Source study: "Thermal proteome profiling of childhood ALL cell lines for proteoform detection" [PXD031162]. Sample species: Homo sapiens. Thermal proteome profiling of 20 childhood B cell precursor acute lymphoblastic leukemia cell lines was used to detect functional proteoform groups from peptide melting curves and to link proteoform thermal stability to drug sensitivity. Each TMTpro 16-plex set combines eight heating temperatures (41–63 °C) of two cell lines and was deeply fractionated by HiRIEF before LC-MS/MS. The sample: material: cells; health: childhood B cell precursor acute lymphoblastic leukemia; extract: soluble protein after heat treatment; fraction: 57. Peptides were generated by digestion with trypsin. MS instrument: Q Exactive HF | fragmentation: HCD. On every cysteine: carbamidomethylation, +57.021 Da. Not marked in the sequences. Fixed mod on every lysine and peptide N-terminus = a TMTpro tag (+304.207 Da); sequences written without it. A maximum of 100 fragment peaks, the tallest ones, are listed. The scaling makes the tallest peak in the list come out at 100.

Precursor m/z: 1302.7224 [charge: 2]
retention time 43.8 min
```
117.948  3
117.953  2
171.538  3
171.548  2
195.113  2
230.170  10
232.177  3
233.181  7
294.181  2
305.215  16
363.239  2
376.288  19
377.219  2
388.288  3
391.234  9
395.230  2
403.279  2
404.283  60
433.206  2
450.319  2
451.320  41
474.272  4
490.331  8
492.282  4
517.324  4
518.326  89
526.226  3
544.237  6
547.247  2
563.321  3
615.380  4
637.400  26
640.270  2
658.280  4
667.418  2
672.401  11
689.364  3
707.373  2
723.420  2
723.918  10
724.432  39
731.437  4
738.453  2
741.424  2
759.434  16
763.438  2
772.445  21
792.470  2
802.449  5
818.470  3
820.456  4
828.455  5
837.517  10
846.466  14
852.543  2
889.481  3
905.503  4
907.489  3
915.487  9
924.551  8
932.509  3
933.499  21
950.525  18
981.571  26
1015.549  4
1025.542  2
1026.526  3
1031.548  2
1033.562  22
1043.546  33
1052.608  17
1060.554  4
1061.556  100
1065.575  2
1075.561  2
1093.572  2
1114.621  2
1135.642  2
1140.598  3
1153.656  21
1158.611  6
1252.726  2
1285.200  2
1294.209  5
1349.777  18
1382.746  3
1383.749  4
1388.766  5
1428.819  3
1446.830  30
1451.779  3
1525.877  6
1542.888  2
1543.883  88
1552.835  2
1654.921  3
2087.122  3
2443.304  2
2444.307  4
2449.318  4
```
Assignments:
y1: 451.320
y2: 637.400
y3: 724.432
y4: 837.517
y5: 924.551
y6: 981.571
y7: 1052.608
y8: 1153.656
y9: 1252.726
y10: 1349.777
y11: 1446.830
y11++: 723.918
y12: 1543.883
y12++: 772.445
y18: 2087.122
b1: 404.283
b2: 518.326
b3: 615.380
b4: 672.401
b5: 759.434
b6: 846.466
b7: 933.499
b8: 1061.556
b9: 1158.611
b12: 1451.779
b13: 1552.835
y8-H2O: 1135.642
y11-H2O: 1428.819
y12-H2O: 1525.877
y12-H2O++: 763.438
y13-NH3: 1654.921
b5-H2O: 741.424
b6-H2O: 828.455
b7-H2O: 915.487
b8-H2O: 1043.546
b9-H2O: 1140.598
a1: 376.288
a2: 490.331
a5: 731.437
a6: 818.470
a7: 905.503
a8: 1033.562
precursor-NH3++: 1294.209
int(PP): 195.113
int(PPV): 294.181
int(PPPV): 391.234
int(PPVT): 395.230
int(PPPVT): 492.282
int(PGSSSQ): 544.237
int(PPPVTA): 563.321
intact tag: 305.215
Sequence: VNPGSSSQPPPVTAGSLSWK
Estimated confidence: 0.99
Molecular formula: C104[13C]14H188N26[15N]4O35 | Calculated monoisotopic mass: 2603.4204 Da | Precursor error: +3.8 ppm | Matched intensity: 84% | Bonds covered: 19 of 19 | Precursor neutral mass: 2603.430 Da